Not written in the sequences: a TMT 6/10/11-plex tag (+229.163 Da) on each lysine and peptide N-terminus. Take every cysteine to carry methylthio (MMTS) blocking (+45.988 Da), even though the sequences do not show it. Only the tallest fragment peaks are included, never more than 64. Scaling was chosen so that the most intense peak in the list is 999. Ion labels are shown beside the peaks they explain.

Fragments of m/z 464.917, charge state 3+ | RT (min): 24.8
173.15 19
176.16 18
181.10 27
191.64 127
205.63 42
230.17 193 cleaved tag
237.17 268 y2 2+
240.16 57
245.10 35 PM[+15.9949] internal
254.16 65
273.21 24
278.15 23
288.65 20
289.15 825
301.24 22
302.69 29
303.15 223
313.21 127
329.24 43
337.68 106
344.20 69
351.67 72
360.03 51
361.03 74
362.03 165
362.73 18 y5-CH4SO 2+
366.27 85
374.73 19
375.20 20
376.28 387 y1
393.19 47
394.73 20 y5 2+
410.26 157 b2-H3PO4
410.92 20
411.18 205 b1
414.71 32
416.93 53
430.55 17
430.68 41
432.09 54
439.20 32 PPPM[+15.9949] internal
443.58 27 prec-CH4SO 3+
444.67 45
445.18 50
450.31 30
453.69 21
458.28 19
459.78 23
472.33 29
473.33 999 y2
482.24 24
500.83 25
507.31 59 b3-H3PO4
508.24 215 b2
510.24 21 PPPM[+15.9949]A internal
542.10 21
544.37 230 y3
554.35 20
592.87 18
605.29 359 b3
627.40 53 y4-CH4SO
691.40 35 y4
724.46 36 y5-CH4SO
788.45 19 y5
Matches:
#1 T[+79.9663]PPPM[+15.9949]APK, high
Modifications: phosphorylation on T1 and oxidation on M5
Elemental formula: C54[13C]8H104N11[15N]2O18PS
Protein match: Synaptopodin 2-like protein (Synpo2l, Q8BWB1)
Residues: 702-709
Residues the ladder does not order: none

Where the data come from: The material is from Mus musculus. Sample conditions: strain: C57BL/6J; material: quadriceps muscle; extract: TiO2 phosphopeptide enrichment (acetyl-lysine flow-through); sex: female; mixed groups: young, aged, aged + Corylin, pooled reference. Proteins were subjected to digestion with trypsin. Measured on Orbitrap Fusion Lumos.